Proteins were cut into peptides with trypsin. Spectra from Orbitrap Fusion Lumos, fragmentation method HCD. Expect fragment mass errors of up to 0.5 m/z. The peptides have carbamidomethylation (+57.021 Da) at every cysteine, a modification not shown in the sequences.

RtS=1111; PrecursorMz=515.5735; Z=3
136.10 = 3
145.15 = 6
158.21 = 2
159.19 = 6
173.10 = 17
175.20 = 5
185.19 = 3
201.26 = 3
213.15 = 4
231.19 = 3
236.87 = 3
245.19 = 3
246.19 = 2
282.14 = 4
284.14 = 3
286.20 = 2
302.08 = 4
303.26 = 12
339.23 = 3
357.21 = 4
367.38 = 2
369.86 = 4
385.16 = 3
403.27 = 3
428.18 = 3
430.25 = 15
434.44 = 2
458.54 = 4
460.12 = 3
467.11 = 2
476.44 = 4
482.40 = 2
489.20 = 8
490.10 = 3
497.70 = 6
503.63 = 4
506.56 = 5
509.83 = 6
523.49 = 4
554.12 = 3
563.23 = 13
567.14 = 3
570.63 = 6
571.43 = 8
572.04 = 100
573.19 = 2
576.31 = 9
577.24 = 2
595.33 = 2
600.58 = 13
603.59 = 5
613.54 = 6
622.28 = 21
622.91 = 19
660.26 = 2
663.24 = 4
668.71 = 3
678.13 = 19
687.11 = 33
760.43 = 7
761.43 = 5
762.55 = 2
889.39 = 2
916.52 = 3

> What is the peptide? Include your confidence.
GDETPREPSSWGAR
Match confidence: 99%
Also possible: none in contention

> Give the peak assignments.
145.15 a(2); 159.19 Imm-W; 173.10 b(2); 175.20 y(1); 284.14 b(3)-H2O; 286.20 y(3)-NH3; 302.08 b(3); 303.26 y(3); 385.16 b(4)-H2O; 403.27 b(4); 489.20 y(4); 490.10 y(4) 13C; 523.49 y(9)^2; 563.23 y(10)-NH3^2 or y(10)-H2O^2; 572.04 y(10)^2; 576.31 y(5); 577.24 y(5) 13C; 678.13 y(12)-H2O^2; 687.11 y(12)^2; 760.43 y(7); 889.39 y(8)